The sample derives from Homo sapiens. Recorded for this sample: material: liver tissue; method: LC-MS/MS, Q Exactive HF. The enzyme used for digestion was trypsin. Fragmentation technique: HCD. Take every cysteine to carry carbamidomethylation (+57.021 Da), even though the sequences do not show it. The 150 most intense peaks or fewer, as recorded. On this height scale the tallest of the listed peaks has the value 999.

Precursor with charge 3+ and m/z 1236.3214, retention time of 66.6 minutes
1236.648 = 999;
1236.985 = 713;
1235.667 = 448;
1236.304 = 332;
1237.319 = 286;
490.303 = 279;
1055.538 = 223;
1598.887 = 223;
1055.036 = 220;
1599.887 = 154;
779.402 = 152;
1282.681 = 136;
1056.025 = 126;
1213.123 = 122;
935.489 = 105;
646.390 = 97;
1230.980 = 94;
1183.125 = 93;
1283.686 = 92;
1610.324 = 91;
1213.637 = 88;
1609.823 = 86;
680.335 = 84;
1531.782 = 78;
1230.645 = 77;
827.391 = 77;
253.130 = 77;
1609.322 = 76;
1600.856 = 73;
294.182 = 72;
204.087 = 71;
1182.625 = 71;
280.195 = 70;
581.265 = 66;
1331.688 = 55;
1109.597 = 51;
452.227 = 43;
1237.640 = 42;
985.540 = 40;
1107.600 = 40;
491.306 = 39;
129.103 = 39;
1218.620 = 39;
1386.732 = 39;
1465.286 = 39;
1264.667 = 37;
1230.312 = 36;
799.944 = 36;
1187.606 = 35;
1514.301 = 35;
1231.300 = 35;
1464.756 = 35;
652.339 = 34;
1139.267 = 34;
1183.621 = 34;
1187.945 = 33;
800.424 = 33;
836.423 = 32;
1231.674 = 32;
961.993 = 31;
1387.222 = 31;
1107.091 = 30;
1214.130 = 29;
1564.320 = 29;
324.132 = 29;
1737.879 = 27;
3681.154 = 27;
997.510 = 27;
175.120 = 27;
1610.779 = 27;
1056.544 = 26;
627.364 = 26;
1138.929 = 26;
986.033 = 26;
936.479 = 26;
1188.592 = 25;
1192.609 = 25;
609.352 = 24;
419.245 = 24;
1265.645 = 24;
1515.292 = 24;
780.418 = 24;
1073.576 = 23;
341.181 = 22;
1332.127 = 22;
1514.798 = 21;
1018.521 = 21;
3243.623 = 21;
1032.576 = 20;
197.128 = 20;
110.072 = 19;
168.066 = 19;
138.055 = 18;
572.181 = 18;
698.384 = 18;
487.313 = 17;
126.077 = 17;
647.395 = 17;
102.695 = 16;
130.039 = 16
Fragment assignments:
| m/z | ion |
|---|---|
| 294.182 | y2 +FK |
| 197.128 | y3++ +V |
| 490.303 | y4 +P |
| 646.390 | y6 +GV |
| 1218.620 | y11 |
| 1598.887 | y15 |
| 799.944 | y15++ |
| 985.540 | y19++ |
| 1107.091 | y21++ +KD |
| 1213.123 | y23++ +PD |
| 1386.732 | y26++ +FTV |
| 1464.756 | y28++ +GV |
| 1514.301 | y29++ +V |
| 452.227 | b4 |
| 581.265 | b5 +E |
| 680.335 | b6 +V |
| 779.402 | b7 +V |
| 836.423 | b8 +G |
| 935.489 | b9 +V |
| 1282.681 | b12 +FTV |
| 1737.879 | b16 |
| 961.993 | b18++ +GK |
| 997.510 | b19++ +A |
| 1055.036 | b20++ +D |
| 1188.592 | b23++ +PLG |
| 1609.322 | b31++ |
| 129.103 | y1-H2O |
| 1264.667 | b12-H2O |
| 1265.645 | b12-NH3 |
| 652.339 | a6 |
| 1230.312 | precursor-H2O+++ |
| 324.132 | internal-EGH |
| 341.181 | internal-PDK |
| 110.072 | H immonium |
| 491.306 | y4 M+1 |
| 647.395 | y6 M+1 |
| 986.033 | y19++ M+1 |
| 1055.538 | b20++ M+1 |
| 1107.600 | y21++ M+1 |
| 1230.645 | precursor-H2O+++ M+1 |
| 1230.980 | precursor-H2O+++ M+2 |
| 1283.686 | b12 M+1 |
| 1514.798 | y29++ M+1 |
| 1515.292 | y29++ M+2 |
| 1599.887 | y15 M+1 |
| 1609.823 | b31++ M+1 |
| 1610.324 | b31++ M+2 |
Hits:
1) KEGHEVVGVFTVPDKDGKADPLGLEAEKDGVPVFK [0.99]
Modifications: none
Calculated monoisotopic mass: 3705.9254 Da
Mass error: +4.6 ppm
Backbone bonds with an ion: 18 of 34
From protein: Cytosolic 10-formyltetrahydrofolate dehydrogenase (ALDH1L1, O75891)
Protein's organism: Homo sapiens
Stretches of unproven order: K1-H4, F10-V12, P13-D14, K15-D16, G17-K18, P21-G23, E25-D29, G30-V31, F34-K35